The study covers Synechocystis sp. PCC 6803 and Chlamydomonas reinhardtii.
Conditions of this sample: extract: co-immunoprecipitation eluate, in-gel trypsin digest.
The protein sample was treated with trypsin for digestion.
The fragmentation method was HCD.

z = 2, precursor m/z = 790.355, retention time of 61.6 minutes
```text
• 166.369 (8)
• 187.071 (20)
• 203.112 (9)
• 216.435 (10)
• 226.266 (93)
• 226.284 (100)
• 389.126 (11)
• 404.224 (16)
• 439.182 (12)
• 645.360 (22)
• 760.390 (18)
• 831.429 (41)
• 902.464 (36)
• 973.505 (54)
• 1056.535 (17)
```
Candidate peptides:
1. DASDAM(ox)AAADAAVGTAR 99%
Monoisotopic mass: 1578.6944 Da
Share of listed intensity explained: 50%
Cleavages seen: 8 of 16
Source protein: Uncharacterized protein (CHLRE_12g497350v5, A0A2K3D3G3)
Position in protein: 1666-1682
Protein's organism: Chlamydomonas reinhardtii
Order taken from the database: D1-A2, S3-D4, A5-M6, A11-V13, G14-R17
Peaks accounted for: 973.505 [y(11)+] | 831.429 [y(9)+] | 902.464 [y(10)+] | 645.360 [y(7)+] | 187.071 [b(2)+] | 760.390 [y(8)+] | 1056.535 [y(12)-CH4SO+] | 404.224 [y(4)+] | 389.126 [b(4)+]